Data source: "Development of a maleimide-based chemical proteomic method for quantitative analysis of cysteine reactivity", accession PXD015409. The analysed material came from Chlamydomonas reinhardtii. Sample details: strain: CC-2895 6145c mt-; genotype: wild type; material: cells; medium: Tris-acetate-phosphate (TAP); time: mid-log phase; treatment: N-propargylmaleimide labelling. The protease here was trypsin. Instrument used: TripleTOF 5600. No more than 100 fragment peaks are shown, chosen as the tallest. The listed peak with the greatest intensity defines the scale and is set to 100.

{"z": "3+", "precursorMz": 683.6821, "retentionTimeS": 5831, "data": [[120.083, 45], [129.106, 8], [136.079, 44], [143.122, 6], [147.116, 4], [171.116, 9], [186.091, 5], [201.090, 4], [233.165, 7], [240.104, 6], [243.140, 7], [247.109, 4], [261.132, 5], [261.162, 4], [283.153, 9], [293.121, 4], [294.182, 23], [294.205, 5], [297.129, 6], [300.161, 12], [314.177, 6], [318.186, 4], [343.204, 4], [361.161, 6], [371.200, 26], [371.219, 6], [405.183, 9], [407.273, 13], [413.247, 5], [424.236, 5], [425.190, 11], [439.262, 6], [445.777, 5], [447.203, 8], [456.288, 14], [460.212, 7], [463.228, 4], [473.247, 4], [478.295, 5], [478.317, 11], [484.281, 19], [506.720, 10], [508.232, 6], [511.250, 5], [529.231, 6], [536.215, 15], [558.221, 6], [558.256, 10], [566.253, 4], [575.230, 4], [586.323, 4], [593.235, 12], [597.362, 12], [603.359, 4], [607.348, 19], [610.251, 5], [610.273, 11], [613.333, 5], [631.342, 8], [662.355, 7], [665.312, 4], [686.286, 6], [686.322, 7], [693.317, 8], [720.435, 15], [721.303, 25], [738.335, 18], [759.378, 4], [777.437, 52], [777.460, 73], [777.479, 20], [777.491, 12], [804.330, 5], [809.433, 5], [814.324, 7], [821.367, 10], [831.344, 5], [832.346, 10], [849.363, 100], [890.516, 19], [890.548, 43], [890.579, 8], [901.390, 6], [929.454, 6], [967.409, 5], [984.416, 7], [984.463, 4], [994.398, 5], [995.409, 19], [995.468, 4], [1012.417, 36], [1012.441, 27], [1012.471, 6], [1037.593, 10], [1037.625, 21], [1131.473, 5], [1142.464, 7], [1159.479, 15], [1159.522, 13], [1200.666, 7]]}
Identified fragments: 147.116 (y_1); 294.182 (y_2); 407.273 (y_3); 478.295 (y_4); 607.348 (y_5); 720.435 (y_6); 777.460 (y_7); 890.548 (y_8); 445.777 (y_8^2+); 1037.593 (y_9); 1200.666 (y_10); 405.183 (b_4); 536.215 (b_5); 593.235 (b_6); 721.303 (b_7); 849.363 (b_8); 1012.417 (b_9); 1159.479 (b_10); 575.230 (b_6-H2O); 831.344 (b_8-H2O); 832.346 (b_8-NH3); 994.398 (b_9-H2O); 995.409 (b_9-NH3); 1142.464 (b_10-NH3); 821.367 (a_8); 233.165 (FL-CO internal); 261.162 (FL internal); 318.186 (FLG internal); 120.083 (F immonium); 136.079 (Y immonium)
Putative peptide: YPGSMGQQYFLGLEAIFK - very likely, 95%
Molecular formula: C97H141N21O26S
Monoisotopic mass: 2048.0077 Da
Error: +8.2 ppm
Cleavages seen: 14 of 17
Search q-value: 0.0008